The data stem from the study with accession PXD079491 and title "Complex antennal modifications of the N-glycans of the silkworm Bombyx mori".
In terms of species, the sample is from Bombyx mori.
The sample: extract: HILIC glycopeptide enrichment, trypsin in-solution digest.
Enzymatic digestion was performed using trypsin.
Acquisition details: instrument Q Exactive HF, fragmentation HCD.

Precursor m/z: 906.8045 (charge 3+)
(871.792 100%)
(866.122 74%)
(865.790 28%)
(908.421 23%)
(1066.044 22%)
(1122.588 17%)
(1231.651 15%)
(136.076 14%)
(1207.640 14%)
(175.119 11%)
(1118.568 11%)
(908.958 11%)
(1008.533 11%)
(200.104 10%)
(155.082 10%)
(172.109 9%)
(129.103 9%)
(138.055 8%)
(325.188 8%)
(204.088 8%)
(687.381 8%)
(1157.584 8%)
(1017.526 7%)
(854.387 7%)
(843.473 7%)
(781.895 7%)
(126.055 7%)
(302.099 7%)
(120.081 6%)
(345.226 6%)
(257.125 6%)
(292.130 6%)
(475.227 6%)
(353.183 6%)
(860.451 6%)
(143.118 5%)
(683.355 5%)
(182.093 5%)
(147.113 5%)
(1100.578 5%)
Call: QAGLIDSHLVMH[Carbamidomethyl]QLTC[Carbamidomethyl]NGVLEGIR - 0.15; alternatively QAGLIDSH[Carbamidomethyl]LVMHQLTC[Carbamidomethyl]NGVLEGIR - 0.15; alternatively anything else - 0.70
Precursor neutral mass: 2717.392 Da
Marked peaks (best match): 172.11 is a2, 175.12 is y1, 182.09 is b2-H2O, 200.10 is b2, 257.13 is b3, 345.23 is y3, 353.18 is b4-NH3, 1017.53 is y9, 1118.57 is y10, 1231.65 is y11